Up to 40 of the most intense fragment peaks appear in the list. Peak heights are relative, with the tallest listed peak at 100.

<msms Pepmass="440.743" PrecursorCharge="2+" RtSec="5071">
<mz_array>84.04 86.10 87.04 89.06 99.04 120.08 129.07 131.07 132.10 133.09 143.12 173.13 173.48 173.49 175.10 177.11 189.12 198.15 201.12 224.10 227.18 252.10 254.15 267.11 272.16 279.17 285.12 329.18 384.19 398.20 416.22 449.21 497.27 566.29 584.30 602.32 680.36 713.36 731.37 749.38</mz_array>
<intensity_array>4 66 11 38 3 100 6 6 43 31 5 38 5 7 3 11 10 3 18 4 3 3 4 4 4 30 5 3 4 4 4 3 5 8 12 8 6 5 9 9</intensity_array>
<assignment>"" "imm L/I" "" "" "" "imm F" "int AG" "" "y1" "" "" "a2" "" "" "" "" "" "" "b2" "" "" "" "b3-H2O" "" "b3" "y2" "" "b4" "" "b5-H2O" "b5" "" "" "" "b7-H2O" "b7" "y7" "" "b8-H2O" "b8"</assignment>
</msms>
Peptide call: SLAGSSVFL
Estimated probability: 99%
Next best: nothing close
Mods: none; Molecular formula: C40H65N9O13; Calculated monoisotopic mass: 879.4702 Da; Matched intensity: 67%; Bonds covered: 6 of 8; Species: Homo sapiens; Neutral mass: 879.471 Da; Order not fixed by the main ion series: S1-L2, S6-V7

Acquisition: Organism(s): Homo sapiens. The sample: run type: fraction series; strain: SK-N-MC expressing HLA-A*02:01; material: cells; health: Ewing sarcoma; treatment: interferon gamma; dose: 100 IU/mL; time: 24 h; extract: HLA class I peptides (bb7.2 immunoprecipitation); fraction: 5. No protease was used to prepare these peptides. These are HCD spectra acquired on Orbitrap Fusion.